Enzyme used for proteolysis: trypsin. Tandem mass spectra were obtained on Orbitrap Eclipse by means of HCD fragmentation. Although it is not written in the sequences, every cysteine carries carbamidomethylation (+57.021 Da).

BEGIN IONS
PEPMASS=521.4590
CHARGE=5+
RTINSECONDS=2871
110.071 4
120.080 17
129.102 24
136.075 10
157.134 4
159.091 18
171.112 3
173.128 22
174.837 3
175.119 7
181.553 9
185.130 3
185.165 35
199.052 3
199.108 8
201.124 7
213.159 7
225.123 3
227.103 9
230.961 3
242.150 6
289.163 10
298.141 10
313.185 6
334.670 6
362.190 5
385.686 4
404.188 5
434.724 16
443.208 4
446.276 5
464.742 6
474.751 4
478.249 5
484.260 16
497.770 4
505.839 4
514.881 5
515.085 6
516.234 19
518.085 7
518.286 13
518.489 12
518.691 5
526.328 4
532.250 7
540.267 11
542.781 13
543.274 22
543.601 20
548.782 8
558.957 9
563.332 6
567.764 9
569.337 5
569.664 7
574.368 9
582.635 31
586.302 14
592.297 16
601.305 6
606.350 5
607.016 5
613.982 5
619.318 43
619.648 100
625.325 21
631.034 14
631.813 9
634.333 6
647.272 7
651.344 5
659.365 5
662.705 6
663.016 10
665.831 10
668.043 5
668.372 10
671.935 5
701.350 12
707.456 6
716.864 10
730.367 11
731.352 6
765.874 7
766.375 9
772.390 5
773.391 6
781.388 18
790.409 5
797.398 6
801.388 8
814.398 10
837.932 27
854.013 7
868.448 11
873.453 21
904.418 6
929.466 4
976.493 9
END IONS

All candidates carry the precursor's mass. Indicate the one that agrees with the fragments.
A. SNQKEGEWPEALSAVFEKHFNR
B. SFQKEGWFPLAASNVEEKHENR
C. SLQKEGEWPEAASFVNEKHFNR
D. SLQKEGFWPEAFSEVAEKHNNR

SLQKEGFWPEAFSEVAEKHNNR, listed as D.

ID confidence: 99%
Peak labels: 543.274 (y14^3) | 173.128 (a2) | 625.325 (b6-H2O) | 159.091 (imm(W)) | 120.080 (imm(F)) | 434.724 (y7^2) | 484.260 (y8^2) | 592.297 (y10^2) | 701.350 (y12^2) | 540.267 (y4) | 868.448 (y7) | 665.831 (y11^2) | 814.398 (y14^2) | 298.141 (internal PEA) | 289.163 (y2) | 668.372 (y5) | 766.375 (y13^2+i) | 976.493 (b8) | 548.782 (y9^2) | 175.119 (y1) | 201.124 (b2) | 765.874 (y13^2) | 773.391 (b7-NH3) | 797.398 (y6) | 772.390 (b7-H2O) | 790.409 (b7) | 651.344 (y5-NH3) | 110.071 (imm(H))